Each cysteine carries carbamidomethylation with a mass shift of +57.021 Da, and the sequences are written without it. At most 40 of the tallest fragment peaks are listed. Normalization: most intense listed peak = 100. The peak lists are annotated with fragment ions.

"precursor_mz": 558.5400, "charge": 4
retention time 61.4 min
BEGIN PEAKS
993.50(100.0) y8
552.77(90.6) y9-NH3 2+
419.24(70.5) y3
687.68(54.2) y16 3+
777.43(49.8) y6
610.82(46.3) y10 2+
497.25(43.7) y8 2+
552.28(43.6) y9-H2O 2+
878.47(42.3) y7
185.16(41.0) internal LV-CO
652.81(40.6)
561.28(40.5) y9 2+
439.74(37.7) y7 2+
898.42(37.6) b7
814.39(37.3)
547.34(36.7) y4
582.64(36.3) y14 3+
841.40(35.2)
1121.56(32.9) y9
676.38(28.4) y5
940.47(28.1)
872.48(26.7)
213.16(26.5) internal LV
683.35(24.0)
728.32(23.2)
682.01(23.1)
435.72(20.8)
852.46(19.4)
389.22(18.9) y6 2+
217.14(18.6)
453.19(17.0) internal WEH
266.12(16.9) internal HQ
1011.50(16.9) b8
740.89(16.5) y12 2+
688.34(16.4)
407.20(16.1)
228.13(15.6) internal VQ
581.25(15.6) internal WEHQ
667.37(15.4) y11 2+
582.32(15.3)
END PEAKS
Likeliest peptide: GIWEHQFLVQN[Deamidated]TTEKPFR (99%)
Modified residues: deamidation on N11
Matched intensity: 74%
Bonds covered: 12 of 17
From protein: Serpin B10 (SERPINB10, P48595)

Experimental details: Source species: Homo sapiens. The sample: material: exosomes (extracellular vesicles) from AML blasts; clinical group: acute myeloid leukemia; method: LC-MS/MS, Q Exactive. The digesting enzyme was trypsin. Fragmented by HCD.